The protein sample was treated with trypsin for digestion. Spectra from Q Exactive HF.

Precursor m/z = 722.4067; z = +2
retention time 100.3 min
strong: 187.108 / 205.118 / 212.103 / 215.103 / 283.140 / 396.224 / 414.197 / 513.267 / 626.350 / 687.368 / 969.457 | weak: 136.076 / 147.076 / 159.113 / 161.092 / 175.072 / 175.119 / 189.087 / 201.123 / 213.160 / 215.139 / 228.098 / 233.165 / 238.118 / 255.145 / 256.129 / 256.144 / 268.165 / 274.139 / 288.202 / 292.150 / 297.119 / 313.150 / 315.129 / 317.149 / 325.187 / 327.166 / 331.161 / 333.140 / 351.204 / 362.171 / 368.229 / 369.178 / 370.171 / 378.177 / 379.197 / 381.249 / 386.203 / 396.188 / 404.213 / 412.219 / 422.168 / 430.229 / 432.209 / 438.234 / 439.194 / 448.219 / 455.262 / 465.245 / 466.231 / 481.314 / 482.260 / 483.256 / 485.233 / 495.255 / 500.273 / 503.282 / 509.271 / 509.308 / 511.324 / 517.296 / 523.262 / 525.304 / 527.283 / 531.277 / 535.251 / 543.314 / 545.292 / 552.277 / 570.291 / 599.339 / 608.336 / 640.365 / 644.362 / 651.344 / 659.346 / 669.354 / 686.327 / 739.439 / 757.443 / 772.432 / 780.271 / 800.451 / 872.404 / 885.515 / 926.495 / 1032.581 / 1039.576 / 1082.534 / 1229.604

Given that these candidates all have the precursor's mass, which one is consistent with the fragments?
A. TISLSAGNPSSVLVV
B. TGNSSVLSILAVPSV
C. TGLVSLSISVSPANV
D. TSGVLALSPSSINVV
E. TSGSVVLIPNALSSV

Chosen: E (TSGSVVLIPNALSSV).

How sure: 99%
Identified fragments:
205.12 y2
292.15 y3
687.37 y7
800.45 y8
189.09 b2
333.14 b4
432.21 b5
531.28 b6
644.36 b7
757.44 b8
1039.58 b11
187.11 y2-H2O
274.14 y3-H2O
669.35 y7-H2O
228.10 b3-H2O
315.13 b4-H2O
414.20 b5-H2O
513.27 b6-H2O
626.35 b7-H2O
739.44 b8-H2O
161.09 a2
404.21 a5
503.28 a6
283.14 internal-PNA
325.19 internal-IPN
331.16 internal-SGSV
386.20 internal-NALS
396.22 internal-IPNA
483.26 internal-PNALS
570.29 internal-PNALSS
Likely interfering peptide: TPTLFLLGAQDLR, 2+, precursor 722.91. Ions: y1 175.12, y2 288.20, y6 659.35, y7 772.43, y8 885.52, y9 1032.58